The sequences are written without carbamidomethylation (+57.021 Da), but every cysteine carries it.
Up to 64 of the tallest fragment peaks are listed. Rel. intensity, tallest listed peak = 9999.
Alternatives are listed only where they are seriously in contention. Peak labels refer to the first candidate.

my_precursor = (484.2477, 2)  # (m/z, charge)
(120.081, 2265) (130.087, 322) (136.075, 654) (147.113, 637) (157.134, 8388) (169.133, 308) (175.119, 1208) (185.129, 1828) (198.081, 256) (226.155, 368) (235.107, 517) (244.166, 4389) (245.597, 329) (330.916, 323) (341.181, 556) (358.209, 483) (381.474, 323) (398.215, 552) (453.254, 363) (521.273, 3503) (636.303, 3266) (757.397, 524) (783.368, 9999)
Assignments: 147.113 -> y1, 244.166 -> y2, 358.209 -> y3, 521.273 -> y4, 636.303 -> y5, 783.368 -> y6, 185.129 -> b2, 130.087 -> y1-NH3, 226.155 -> y2-H2O, 341.181 -> y3-NH3, 157.134 -> a2, 120.081 -> imm(F), 136.075 -> imm(Y)
Proposed sequence: ALFDYNPK - 99%
Modifications: none; Chemical formula: C46H66N10O13; Theoretical neutral mass: 966.4811 Da; Bond coverage: 6 of 7; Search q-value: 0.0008; Termini: one end was not made by the enzyme; Order taken from the database: A1-L2

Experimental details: Organisms in this study: Spodoptera frugiperda and Trichoplusia ni. Recorded for this sample: strain: High Five; material: cells; extract: tryptic peptides, high pH reversed-phase prefractionated; method: MaxQuant Andromeda peak list, HCD FTMS. Peptides were generated by digestion with trypsin. Where isotope peaks gave a fragment's charge, it was converted to its singly charged m/z.